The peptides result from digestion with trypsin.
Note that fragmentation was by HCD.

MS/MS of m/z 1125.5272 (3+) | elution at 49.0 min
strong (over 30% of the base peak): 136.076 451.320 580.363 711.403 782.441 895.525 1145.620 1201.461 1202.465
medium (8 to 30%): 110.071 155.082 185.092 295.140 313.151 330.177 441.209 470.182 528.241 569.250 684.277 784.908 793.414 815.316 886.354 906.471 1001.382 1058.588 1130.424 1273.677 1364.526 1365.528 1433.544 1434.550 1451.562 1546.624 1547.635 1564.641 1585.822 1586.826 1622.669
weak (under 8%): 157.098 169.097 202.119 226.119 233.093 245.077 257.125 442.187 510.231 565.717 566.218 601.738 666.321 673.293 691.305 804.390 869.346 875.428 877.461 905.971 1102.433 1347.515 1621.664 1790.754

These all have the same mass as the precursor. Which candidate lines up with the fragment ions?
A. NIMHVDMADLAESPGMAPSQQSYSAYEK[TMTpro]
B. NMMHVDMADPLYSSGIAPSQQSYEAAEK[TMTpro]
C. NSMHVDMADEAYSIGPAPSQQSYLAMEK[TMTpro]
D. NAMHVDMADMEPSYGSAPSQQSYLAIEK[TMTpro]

C. Matched b and y ions per candidate: 2 for A, 2 for B, 25 for C and 2 for D.

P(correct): 99%
Fragment assignments:
Imm-H 110.07
Imm-Y 136.08
int. GP 155.08
int. PS-CO 157.10
int. PA 169.10
int. PS 185.09
int. GPA 226.12
int. DE 245.08
int. QQ 257.13
int. PSQ-H2O 295.14
int. PSQ 313.15
int. PSQQ 441.21
a4+ 442.19
y1+ 451.32
b4+ 470.18
int. PSQQS 528.24
b10++ 565.72
b5+ 569.25
y2+ 580.36
b6+ 684.28
int. PSQQSY 691.31
y3+ 711.40
y4+ 782.44
y11-NH3++ 784.91
y11++ 793.41
b7+ 815.32
y13++ 877.46
b8+ 886.35
y5+ 895.53
y14++ 905.97
y14++ M+1 906.47
b9+ 1001.38
y6+ 1058.59
a10+ 1102.43
b10+ 1130.42
y7+ 1145.62
b11+ 1201.46
b11+ M+1 1202.47
y8+ 1273.68
b12+ 1364.53
b12+ M+1 1365.53
b13-H2O+ 1433.54
b13-H2O+ M+1 1434.55
b13+ 1451.56
b14-H2O+ 1546.62
b14-H2O+ M+1 1547.64
b14+ 1564.64
y11+ 1585.82
y11+ M+1 1586.83
b15+ 1621.66
b15+ M+1 1622.67